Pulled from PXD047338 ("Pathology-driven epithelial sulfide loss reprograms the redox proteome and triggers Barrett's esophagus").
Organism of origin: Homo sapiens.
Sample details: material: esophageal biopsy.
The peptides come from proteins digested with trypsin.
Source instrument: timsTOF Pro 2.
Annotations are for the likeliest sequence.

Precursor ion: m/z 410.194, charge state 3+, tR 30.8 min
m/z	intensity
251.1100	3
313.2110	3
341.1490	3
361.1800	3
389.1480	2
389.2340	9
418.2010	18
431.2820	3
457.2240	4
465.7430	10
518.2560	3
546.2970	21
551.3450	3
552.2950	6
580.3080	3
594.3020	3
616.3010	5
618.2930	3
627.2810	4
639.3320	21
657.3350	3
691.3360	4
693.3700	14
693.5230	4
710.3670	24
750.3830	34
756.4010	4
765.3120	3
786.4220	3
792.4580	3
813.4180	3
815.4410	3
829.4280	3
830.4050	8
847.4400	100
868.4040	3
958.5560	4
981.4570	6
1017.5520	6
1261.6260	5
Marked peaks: {"y3": 361.1800, "int. SM[+15.9949]PG": 389.1480, "y4": 418.2010, "y5": 546.2970, "y6": 693.3700, "y7": 750.3830, "y8-H2O": 829.4280, "y8-NH3": 830.4050, "y8": 847.4400, "b8": 868.4040}
Candidates: {"FSM[+15.9949]PGFKGEGR": "very high, 99%"}
PTMs: oxidation on M3; Formula: C54H81N15O16S; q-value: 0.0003; Stretches of unproven order: F1-M3, E9-R11